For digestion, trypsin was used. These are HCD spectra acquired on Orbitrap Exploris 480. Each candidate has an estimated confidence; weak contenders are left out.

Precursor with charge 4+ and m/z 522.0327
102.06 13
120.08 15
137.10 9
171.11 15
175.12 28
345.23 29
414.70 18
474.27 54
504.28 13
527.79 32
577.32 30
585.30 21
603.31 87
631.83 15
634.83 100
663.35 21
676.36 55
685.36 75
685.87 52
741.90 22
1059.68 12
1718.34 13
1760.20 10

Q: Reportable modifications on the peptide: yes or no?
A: No, none to report.

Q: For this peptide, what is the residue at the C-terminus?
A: R, that is, arginine.

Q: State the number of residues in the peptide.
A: 18 residues.

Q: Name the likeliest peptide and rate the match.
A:
* DRGIDRDLLVDTLEEAVR [99%]

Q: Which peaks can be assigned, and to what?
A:
175.12 y1+
345.23 y3+
474.27 y4+
603.31 y5+
414.70 b7++
527.79 b9++
577.32 b10++
634.83 b11++
685.36 b12++
741.90 b13++
585.30 y5-H2O+
676.36 b12-H2O++
171.11 internal-GI
102.06 imm(E)

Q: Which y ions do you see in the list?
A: y1, y3, y4 and y5.

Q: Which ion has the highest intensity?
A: That peak, m/z 634.83, is b11++: the first 11 residues (DRGIDRDLLVD), charge 2+.